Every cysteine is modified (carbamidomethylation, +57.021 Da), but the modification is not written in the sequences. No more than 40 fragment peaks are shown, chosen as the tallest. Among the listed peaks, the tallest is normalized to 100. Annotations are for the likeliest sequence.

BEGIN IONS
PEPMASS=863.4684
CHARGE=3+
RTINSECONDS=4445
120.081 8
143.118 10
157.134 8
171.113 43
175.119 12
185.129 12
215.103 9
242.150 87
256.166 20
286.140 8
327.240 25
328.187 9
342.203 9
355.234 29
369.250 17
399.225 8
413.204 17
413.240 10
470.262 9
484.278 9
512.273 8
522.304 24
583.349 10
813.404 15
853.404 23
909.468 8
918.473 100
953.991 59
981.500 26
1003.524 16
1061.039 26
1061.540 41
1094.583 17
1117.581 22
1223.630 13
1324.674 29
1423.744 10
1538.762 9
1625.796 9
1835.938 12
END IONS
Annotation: y1 +R 175.12, y4 +TFV 522.30, y7 +SED 853.40, y8 +K 981.50, y9 +I 1094.58, y10 +E 1223.63, y11 +T 1324.67, y12 +V 1423.74, y13 +D 1538.76, y14 +S 1625.80, y14²⁺ 813.40, y16 +PL 1835.94, y16²⁺ 918.47, y17²⁺ +A 953.99, y18²⁺ +V 1003.52, y19²⁺ +D 1061.04, y20²⁺ +L 1117.58, b2 +VA 171.11, b3 +A 242.15, b4 +L 355.23, b6 +LD 583.35, y16-H2O²⁺ 909.47, a2 143.12, a4 327.24, int(AL-CO) 157.13, int(AL) 185.13, int(DV) 215.10, int(AAL) 256.17, int(DVA) 286.14, int(LDV) 328.19, int(LLD) 342.20, int(AALL) 369.25, int(LDVA) 399.23, int(PLSD) 413.20, int(ALLD) 413.24, int(PLSDV) 512.27, imm. F 120.08, y19²⁺+i 1061.54
Leading candidate: VAALLDVAPLSDVTEIKSEDTFVR [99%]
Mods: none | Formula: C115H190N28O39 | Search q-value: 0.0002 | Protein: Electron transfer flavoprotein subunit alpha (LOC116297087, A0A6P8HXJ6) | Position in protein: 131-154 | Residues whose order the peaks leave open: V1-A2, P9-L10, S18-D20, T21-V23

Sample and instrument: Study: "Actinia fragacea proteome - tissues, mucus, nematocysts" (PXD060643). The sample comes from Actinia fragacea. Proteome survey of the sea anemone Actinia fragacea, comparing the venomous nematocyst extract with four tissues (acrorhagi, tentacles, mesenteric filaments, column) and mucus secretion. Nematocysts were isolated from pooled tentacles of specimen batches, and tissues and mucus were dissected from three specimens, to catalogue toxins, antimicrobial peptides and other bioactive proteins. Experimental condition: extract: SDT buffer protein extract, trypsin digest. Digest: trypsin. Fragment spectra were generated by HCD and measured on Q Exactive HF.